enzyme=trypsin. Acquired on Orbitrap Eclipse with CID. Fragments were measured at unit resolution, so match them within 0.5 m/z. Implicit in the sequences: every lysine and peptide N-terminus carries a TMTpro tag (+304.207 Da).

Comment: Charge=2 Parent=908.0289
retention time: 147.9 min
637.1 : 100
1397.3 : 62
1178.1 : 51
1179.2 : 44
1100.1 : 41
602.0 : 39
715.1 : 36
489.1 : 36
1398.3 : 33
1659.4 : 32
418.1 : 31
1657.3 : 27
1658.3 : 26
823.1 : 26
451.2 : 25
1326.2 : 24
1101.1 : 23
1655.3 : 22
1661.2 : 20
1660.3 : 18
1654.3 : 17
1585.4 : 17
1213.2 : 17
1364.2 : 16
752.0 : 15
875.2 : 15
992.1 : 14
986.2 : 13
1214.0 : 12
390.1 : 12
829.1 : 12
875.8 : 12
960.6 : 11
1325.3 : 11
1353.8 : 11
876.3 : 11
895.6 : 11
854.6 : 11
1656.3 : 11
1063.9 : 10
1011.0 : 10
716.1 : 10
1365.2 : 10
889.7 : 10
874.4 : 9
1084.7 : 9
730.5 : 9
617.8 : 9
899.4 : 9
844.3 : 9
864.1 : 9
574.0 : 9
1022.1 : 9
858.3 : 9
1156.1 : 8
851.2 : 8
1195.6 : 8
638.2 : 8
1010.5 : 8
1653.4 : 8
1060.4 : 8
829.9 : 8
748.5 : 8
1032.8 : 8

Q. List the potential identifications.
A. IALINYADGEK, probability 0.99

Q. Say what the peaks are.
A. 451.2 y1, 637.1 y3, 752.0 y4, 823.1 y5, 986.2 y6, 1100.1 y7, 1213.2 y8, 1397.3 y10, 418.1 b1, 489.1 b2, 602.0 b3, 715.1 b4, 829.1 b5, 390.1 a1, 574.0 a3, 638.2 y3 13C, 716.1 b4 13C, 1101.1 y7 13C, 1214.0 y8 13C, 1398.3 y10 13C

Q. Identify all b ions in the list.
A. b1, b2, b3, b4 and b5.